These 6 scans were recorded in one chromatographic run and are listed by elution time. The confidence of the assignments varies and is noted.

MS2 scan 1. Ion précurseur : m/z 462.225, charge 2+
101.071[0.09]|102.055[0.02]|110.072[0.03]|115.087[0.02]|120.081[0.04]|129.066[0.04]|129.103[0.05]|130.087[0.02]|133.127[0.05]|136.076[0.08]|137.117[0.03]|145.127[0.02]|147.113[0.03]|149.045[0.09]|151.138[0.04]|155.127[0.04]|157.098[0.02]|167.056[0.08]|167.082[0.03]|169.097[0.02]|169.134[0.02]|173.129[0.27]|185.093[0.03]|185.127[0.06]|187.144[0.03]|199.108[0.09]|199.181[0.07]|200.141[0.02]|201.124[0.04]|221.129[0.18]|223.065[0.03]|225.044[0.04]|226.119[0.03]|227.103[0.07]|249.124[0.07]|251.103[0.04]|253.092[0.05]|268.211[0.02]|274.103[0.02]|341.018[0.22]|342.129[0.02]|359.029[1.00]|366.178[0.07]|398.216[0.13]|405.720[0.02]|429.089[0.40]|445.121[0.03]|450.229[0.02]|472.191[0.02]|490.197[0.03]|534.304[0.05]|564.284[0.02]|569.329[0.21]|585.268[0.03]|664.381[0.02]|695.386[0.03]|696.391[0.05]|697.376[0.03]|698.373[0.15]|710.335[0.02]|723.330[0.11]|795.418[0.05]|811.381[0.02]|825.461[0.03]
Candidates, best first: unknown
Neutral mass: 922.435 Da

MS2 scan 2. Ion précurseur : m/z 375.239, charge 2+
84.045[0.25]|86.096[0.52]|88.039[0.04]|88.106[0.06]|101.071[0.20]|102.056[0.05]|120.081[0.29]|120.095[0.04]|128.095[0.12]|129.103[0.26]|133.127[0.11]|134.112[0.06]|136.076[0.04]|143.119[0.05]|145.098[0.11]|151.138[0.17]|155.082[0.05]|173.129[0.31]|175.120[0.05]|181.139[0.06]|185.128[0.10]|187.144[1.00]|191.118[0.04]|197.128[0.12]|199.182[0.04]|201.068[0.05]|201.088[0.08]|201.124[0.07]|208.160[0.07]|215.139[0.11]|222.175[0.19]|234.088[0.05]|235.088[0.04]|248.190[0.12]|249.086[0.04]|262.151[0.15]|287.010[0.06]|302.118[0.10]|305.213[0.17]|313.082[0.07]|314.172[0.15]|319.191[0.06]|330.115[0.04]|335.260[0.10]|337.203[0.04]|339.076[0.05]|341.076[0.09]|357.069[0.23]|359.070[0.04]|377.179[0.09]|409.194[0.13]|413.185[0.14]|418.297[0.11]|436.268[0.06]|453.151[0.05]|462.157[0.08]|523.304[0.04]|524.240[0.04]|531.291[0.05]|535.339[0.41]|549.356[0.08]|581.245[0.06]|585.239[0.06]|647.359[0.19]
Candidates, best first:
- TLAEIAK(+4) (confidence 95%)
Modified residues: a SILAC label on K7
Neutral mass: 748.463 Da
Peak labels:
84.045[0.25] imm E-H2O|86.096[0.52] imm L/I|88.039[0.04] n/a|88.106[0.06] n/a|101.071[0.20] n/a|102.056[0.05] imm E|120.081[0.29] n/a|120.095[0.04] n/a|128.095[0.12] n/a|129.103[0.26] n/a|133.127[0.11] y1-H2O|134.112[0.06] y1-NH3|136.076[0.04] n/a|143.119[0.05] n/a|145.098[0.11] n/a|151.138[0.17] y1|155.082[0.05] n/a|173.129[0.31] n/a|175.120[0.05] n/a|181.139[0.06] n/a|185.128[0.10] n/a|187.144[1.00] a2|191.118[0.04] n/a|197.128[0.12] b2-H2O|199.182[0.04] n/a|201.068[0.05] n/a|201.088[0.08] n/a|201.124[0.07] n/a|208.160[0.07] n/a|215.139[0.11] b2|222.175[0.19] y2|234.088[0.05] n/a|235.088[0.04] n/a|248.190[0.12] n/a|249.086[0.04] n/a|262.151[0.15] n/a|287.010[0.06] n/a|302.118[0.10] n/a|305.213[0.17] n/a|313.082[0.07] n/a|314.172[0.15] LAE internal|319.191[0.06] n/a|330.115[0.04] n/a|335.260[0.10] y3|337.203[0.04] n/a|339.076[0.05] n/a|341.076[0.09] n/a|357.069[0.23] n/a|359.070[0.04] n/a|377.179[0.09] n/a|409.194[0.13] n/a|413.185[0.14] n/a|418.297[0.11] n/a|436.268[0.06] n/a|453.151[0.05] n/a|462.157[0.08] n/a|523.304[0.04] n/a|524.240[0.04] n/a|531.291[0.05] n/a|535.339[0.41] y5|549.356[0.08] n/a|581.245[0.06] n/a|585.239[0.06] n/a|647.359[0.19] n/a

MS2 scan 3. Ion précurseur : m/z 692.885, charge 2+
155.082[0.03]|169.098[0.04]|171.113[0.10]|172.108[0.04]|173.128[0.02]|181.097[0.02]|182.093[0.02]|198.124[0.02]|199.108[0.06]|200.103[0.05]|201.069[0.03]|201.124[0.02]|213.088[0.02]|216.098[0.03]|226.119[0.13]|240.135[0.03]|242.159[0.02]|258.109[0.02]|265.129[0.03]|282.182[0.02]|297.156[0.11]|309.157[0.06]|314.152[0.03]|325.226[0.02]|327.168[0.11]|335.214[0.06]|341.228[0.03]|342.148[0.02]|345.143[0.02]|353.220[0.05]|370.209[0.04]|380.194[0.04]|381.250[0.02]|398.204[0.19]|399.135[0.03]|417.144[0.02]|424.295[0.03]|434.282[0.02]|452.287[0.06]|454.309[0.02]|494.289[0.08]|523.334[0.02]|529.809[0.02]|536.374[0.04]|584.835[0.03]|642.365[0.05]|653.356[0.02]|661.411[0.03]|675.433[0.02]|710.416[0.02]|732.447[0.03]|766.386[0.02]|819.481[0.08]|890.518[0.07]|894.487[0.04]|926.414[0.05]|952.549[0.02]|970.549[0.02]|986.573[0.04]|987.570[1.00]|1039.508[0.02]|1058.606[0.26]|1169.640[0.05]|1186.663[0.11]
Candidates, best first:
- TPQAPASANLVGPR(+6) (confidence 99%)
Modified residues: a heavy SILAC label on R14
Taxon: Homo sapiens
Neutral mass: 1383.755 Da
Peak labels:
155.082[0.03] GP internal|169.098[0.04] AP internal|171.113[0.10] a2|172.108[0.04] QA-CO internal|173.128[0.02] n/a|181.097[0.02] b2-H2O|182.093[0.02] n/a|198.124[0.02] PQ-CO internal|199.108[0.06] b2|200.103[0.05] QA internal|201.069[0.03] n/a|201.124[0.02] n/a|213.088[0.02] n/a|216.098[0.03] n/a|226.119[0.13] PQ internal|240.135[0.03] APA internal|242.159[0.02] n/a|258.109[0.02] n/a|265.129[0.03] n/a|282.182[0.02] n/a|297.156[0.11] PQA internal|309.157[0.06] b3-H2O|314.152[0.03] n/a|325.226[0.02] n/a|327.168[0.11] b3|335.214[0.06] y3|341.228[0.03] n/a|342.148[0.02] n/a|345.143[0.02] n/a|353.220[0.05] n/a|370.209[0.04] a4|380.194[0.04] b4-H2O|381.250[0.02] n/a|398.204[0.19] b4|399.135[0.03] n/a|417.144[0.02] n/a|424.295[0.03] n/a|434.282[0.02] y4|452.287[0.06] n/a|454.309[0.02] n/a|494.289[0.08] y10++|523.334[0.02] n/a|529.809[0.02] y11++|536.374[0.04] n/a|584.835[0.03] y12-H2O++|642.365[0.05] y13++|653.356[0.02] n/a|661.411[0.03] y6|675.433[0.02] n/a|710.416[0.02] n/a|732.447[0.03] y7|766.386[0.02] n/a|819.481[0.08] y8|890.518[0.07] y9|894.487[0.04] n/a|926.414[0.05] n/a|952.549[0.02] n/a|970.549[0.02] y10-NH3|986.573[0.04] n/a|987.570[1.00] y10|1039.508[0.02] n/a|1058.606[0.26] y11|1169.640[0.05] y12-NH3|1186.663[0.11] y12

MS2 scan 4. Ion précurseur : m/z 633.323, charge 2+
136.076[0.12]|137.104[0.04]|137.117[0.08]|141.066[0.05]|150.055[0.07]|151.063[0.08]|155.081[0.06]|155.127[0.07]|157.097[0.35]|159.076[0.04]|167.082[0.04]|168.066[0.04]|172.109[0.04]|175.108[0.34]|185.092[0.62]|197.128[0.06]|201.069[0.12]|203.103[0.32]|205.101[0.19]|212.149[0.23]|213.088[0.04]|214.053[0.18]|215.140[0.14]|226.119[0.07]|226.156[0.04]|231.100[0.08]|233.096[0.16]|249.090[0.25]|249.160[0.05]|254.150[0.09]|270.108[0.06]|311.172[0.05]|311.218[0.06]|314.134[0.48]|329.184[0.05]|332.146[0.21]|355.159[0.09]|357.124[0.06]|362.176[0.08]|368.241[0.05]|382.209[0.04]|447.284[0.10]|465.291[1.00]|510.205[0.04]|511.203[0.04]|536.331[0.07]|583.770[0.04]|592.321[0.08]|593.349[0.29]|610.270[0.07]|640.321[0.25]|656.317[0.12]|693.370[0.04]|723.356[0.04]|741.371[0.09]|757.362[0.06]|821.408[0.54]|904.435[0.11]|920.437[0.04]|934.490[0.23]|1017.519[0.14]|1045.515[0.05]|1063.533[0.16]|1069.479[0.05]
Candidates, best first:
- TTEIC[+125.0477]GAPGVGK[+8.0142] (confidence 90%)
Taxon: Homo sapiens
Neutral mass: 1264.631 Da
Peak labels:
136.076[0.12] n/a|137.104[0.04] n/a|137.117[0.08] y1-H2O|141.066[0.05] n/a|150.055[0.07] n/a|151.063[0.08] n/a|155.081[0.06] PG internal|155.127[0.07] y1|157.097[0.35] GV internal|159.076[0.04] n/a|167.082[0.04] n/a|168.066[0.04] n/a|172.109[0.04] n/a|175.108[0.34] a2|185.092[0.62] b2-H2O|197.128[0.06] n/a|201.069[0.12] n/a|203.103[0.32] b2|205.101[0.19] n/a|212.149[0.23] y2|213.088[0.04] TE-H2O internal|214.053[0.18] n/a|215.140[0.14] n/a|226.119[0.07] GAP internal|226.156[0.04] n/a|231.100[0.08] TE internal|233.096[0.16] n/a|249.090[0.25] n/a|249.160[0.05] n/a|254.150[0.09] PGV internal|270.108[0.06] n/a|311.172[0.05] PGVG internal|311.218[0.06] y3|314.134[0.48] b3-H2O|329.184[0.05] n/a|332.146[0.21] b3|355.159[0.09] n/a|357.124[0.06] C[+125.0477]GA internal|362.176[0.08] n/a|368.241[0.05] y4|382.209[0.04] n/a|447.284[0.10] n/a|465.291[1.00] y5|510.205[0.04] n/a|511.203[0.04] n/a|536.331[0.07] y6|583.770[0.04] n/a|592.321[0.08] n/a|593.349[0.29] y7|610.270[0.07] n/a|640.321[0.25] n/a|656.317[0.12] n/a|693.370[0.04] n/a|723.356[0.04] n/a|741.371[0.09] n/a|757.362[0.06] n/a|821.408[0.54] y8|904.435[0.11] n/a|920.437[0.04] n/a|934.490[0.23] y9|1017.519[0.14] n/a|1045.515[0.05] y10-H2O|1063.533[0.16] y10|1069.479[0.05] n/a

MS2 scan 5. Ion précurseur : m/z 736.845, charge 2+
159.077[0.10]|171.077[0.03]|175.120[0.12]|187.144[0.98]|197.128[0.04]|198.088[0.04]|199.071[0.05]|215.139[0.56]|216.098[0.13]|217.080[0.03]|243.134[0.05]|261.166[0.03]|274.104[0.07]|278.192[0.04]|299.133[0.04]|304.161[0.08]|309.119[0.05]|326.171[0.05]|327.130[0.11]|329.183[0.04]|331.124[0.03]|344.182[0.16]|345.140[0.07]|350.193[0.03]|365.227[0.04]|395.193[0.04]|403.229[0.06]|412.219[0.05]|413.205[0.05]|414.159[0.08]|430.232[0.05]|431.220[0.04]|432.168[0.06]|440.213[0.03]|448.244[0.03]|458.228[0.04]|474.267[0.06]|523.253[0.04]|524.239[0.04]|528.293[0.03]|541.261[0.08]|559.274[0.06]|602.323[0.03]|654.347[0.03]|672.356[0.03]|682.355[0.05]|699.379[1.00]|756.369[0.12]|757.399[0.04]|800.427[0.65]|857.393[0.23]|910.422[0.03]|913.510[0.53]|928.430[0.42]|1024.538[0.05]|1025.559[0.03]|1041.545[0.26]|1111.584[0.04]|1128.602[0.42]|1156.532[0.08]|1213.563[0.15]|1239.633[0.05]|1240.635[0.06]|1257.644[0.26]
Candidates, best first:
- TGTGDIATC[+125.0477]YSPR[+6.0201] (confidence 90%)
Taxon: Homo sapiens
Neutral mass: 1471.675 Da
Peak labels:
159.077[0.10] b2|171.077[0.03] n/a|175.120[0.12] n/a|187.144[0.98] n/a|197.128[0.04] n/a|198.088[0.04] n/a|199.071[0.05] n/a|215.139[0.56] n/a|216.098[0.13] n/a|217.080[0.03] n/a|243.134[0.05] n/a|261.166[0.03] y2-NH3|274.104[0.07] n/a|278.192[0.04] y2|299.133[0.04] b4-H2O|304.161[0.08] n/a|309.119[0.05] n/a|326.171[0.05] n/a|327.130[0.11] n/a|329.183[0.04] n/a|331.124[0.03] n/a|344.182[0.16] n/a|345.140[0.07] n/a|350.193[0.03] n/a|365.227[0.04] y3|395.193[0.04] n/a|403.229[0.06] n/a|412.219[0.05] n/a|413.205[0.05] n/a|414.159[0.08] b5-H2O|430.232[0.05] n/a|431.220[0.04] n/a|432.168[0.06] b5|440.213[0.03] n/a|448.244[0.03] n/a|458.228[0.04] n/a|474.267[0.06] n/a|523.253[0.04] n/a|524.239[0.04] n/a|528.293[0.03] y4|541.261[0.08] n/a|559.274[0.06] n/a|602.323[0.03] n/a|654.347[0.03] n/a|672.356[0.03] n/a|682.355[0.05] n/a|699.379[1.00] n/a|756.369[0.12] n/a|757.399[0.04] n/a|800.427[0.65] n/a|857.393[0.23] y6|910.422[0.03] y7-H2O|913.510[0.53] n/a|928.430[0.42] y7|1024.538[0.05] n/a|1025.559[0.03] n/a|1041.545[0.26] n/a|1111.584[0.04] n/a|1128.602[0.42] n/a|1156.532[0.08] y9|1213.563[0.15] y10|1239.633[0.05] n/a|1240.635[0.06] n/a|1257.644[0.26] n/a

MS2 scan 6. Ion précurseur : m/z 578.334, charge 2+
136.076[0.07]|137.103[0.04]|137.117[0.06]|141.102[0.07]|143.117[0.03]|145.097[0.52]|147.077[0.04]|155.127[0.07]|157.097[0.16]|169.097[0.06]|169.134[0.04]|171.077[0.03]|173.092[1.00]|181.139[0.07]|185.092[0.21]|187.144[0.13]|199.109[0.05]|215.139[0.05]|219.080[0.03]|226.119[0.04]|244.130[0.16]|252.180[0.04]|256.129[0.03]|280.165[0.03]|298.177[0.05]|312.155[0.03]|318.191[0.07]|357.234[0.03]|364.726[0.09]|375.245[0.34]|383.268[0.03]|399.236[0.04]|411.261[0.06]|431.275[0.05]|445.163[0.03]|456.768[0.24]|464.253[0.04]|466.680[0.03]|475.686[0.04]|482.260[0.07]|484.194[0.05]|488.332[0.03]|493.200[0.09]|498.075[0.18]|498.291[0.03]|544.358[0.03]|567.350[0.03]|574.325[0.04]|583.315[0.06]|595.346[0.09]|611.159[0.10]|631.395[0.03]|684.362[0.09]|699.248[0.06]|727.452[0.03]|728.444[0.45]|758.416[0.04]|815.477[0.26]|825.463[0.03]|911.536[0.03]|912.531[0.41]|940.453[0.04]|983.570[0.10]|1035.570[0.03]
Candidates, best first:
- TAAPSPSLLYK(+8) (confidence 90%)
Modified residues: a heavy SILAC label on K11
Taxon: Homo sapiens
Neutral mass: 1154.653 Da
Peak labels:
136.076[0.07] imm Y|137.103[0.04] n/a|137.117[0.06] y1-H2O|141.102[0.07] AP-CO internal|143.117[0.03] n/a|145.097[0.52] a2|147.077[0.04] n/a|155.127[0.07] y1|157.097[0.16] PS-CO internal|169.097[0.06] AP internal|169.134[0.04] n/a|171.077[0.03] n/a|173.092[1.00] b2|181.139[0.07] n/a|185.092[0.21] PS internal|187.144[0.13] n/a|199.109[0.05] n/a|215.139[0.05] n/a|219.080[0.03] n/a|226.119[0.04] b3-H2O|244.130[0.16] b3|252.180[0.04] n/a|256.129[0.03] APS internal|280.165[0.03] PSL-H2O internal|298.177[0.05] PSL internal|312.155[0.03] n/a|318.191[0.07] y2|357.234[0.03] n/a|364.726[0.09] y6++|375.245[0.34] n/a|383.268[0.03] n/a|399.236[0.04] y7-H2O++|411.261[0.06] PSLL internal|431.275[0.05] y3|445.163[0.03] n/a|456.768[0.24] y8++|464.253[0.04] n/a|466.680[0.03] n/a|475.686[0.04] n/a|482.260[0.07] PSPSL internal|484.194[0.05] n/a|488.332[0.03] n/a|493.200[0.09] n/a|498.075[0.18] n/a|498.291[0.03] n/a|544.358[0.03] y4|567.350[0.03] n/a|574.325[0.04] PSLLY internal|583.315[0.06] n/a|595.346[0.09] PSPSLL internal|611.159[0.10] n/a|631.395[0.03] y5|684.362[0.09] n/a|699.248[0.06] n/a|727.452[0.03] n/a|728.444[0.45] y6|758.416[0.04] n/a|815.477[0.26] y7|825.463[0.03] n/a|911.536[0.03] n/a|912.531[0.41] y8|940.453[0.04] n/a|983.570[0.10] y9|1035.570[0.03] n/a

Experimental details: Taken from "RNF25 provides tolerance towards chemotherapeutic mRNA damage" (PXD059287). The sample material stems from Homo sapiens. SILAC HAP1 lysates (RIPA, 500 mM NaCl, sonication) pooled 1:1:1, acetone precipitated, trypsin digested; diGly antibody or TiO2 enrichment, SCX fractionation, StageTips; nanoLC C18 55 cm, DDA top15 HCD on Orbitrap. Conditions of this sample: strain: HAP1; material: cells; dose: 5 µM; time: 4 hours; extract: diGly (ubiquitin remnant) peptide enrichment. Proteolysis was carried out with trypsin. Spectra from Q Exactive Plus, fragmentation method HCD.